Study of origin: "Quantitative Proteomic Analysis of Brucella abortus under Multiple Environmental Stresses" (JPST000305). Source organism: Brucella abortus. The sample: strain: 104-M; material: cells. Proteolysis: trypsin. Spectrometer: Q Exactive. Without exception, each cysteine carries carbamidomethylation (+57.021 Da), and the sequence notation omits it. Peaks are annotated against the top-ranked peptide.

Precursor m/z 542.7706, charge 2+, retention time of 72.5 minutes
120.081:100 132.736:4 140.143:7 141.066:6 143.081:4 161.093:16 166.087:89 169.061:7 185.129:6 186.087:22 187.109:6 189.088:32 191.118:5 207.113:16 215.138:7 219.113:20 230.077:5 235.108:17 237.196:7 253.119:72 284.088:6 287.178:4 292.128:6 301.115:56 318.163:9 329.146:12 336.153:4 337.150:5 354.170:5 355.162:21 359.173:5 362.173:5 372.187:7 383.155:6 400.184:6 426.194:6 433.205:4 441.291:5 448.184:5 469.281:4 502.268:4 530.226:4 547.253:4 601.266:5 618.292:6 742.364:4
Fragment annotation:
m/z 166.087: y(1)+ +F
m/z 253.119: y(2)+ +S
m/z 354.170: y(3)+ +T
m/z 186.087: b(2)+ +AN
m/z 301.115: b(3)+ +D
m/z 400.184: b(4)+ +V
m/z 547.253: b(5)+ +F
m/z 618.292: b(6)+ +A
m/z 235.108: y(2)-H2O+
m/z 336.153: y(3)-H2O+
m/z 169.061: b(2)-NH3+
m/z 284.088: b(3)-NH3+
m/z 383.155: b(4)-NH3+
m/z 530.226: b(5)-NH3+
m/z 601.266: b(6)-NH3+
m/z 372.187: a(4)+
m/z 161.093: internal TS-CO
m/z 185.129: internal AL
m/z 189.088: internal TS
m/z 191.118: internal FA-CO
m/z 215.138: internal LT
m/z 219.113: internal FA
m/z 230.077: internal ND
m/z 329.146: internal NDV
m/z 362.173: internal DVF
m/z 120.081: imm. F
Sequence: ANDVFALTSF, probability 0.99
PTMs: none
Molecular formula: C50H73N11O16
Matched intensity: 80%
Protein: 2-oxoglutarate dehydrogenase E1 component (sucA, Q57AX5)
Protein positions: 11-20
Organism: Brucella abortus
Observed mass: 1083.527 Da
Residues whose order the peaks leave open: A1-N2